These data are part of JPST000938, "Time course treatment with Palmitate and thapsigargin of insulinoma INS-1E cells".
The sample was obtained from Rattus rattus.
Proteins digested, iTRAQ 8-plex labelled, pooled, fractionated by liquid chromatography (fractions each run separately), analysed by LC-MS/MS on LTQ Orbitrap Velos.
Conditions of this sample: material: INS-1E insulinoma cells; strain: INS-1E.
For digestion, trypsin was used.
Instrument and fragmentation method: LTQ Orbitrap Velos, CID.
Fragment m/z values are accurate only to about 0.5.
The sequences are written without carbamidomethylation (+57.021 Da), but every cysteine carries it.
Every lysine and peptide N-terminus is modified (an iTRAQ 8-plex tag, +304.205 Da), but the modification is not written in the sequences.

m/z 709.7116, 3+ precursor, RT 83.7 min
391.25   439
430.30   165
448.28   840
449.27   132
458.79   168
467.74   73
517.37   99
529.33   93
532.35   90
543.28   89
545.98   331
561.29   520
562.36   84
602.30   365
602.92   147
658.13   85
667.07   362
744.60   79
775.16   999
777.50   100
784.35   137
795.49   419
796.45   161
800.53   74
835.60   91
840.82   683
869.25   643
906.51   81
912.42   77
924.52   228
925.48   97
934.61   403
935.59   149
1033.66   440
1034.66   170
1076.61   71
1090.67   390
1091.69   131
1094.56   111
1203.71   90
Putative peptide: NLSDTVVGLESFIGSER
Assignment confidence: almost certain, 99%
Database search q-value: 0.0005
Neutral mass: 2126.113 Da
Peaks accounted for: 391.25 [y3]; 448.28 [y4]; 561.29 [y5]; 795.49 [y7]; 924.52 [y8]; 1094.56 [y10]; 532.35 [b2]; 835.60 [b5]; 934.61 [b6]; 467.74 [b6++]; 1033.66 [b7]; 517.37 [b7++]; 1090.67 [b8]; 545.98 [b8++]; 1203.71 [b9]; 602.30 [b9++]; 667.07 [b10++]; 784.35 [b12++]; 840.82 [b13++]; 869.25 [b14++]; 912.42 [b15++]; 430.30 [y4-H2O]; 543.28 [y5-H2O]; 777.50 [y7-H2O]; 1076.61 [y10-H2O]; 658.13 [b10-H2O++]; 775.16 [b12-H2O++]; 906.51 [y8-H2O or a6]; 449.27 [y4 M+1]; 562.36 [y5 M+1]; 796.45 [y7 M+1]; 925.48 [y8 M+1]; 935.59 [b6 M+1]; 1034.66 [b7 M+1]; 1091.69 [b8 M+1]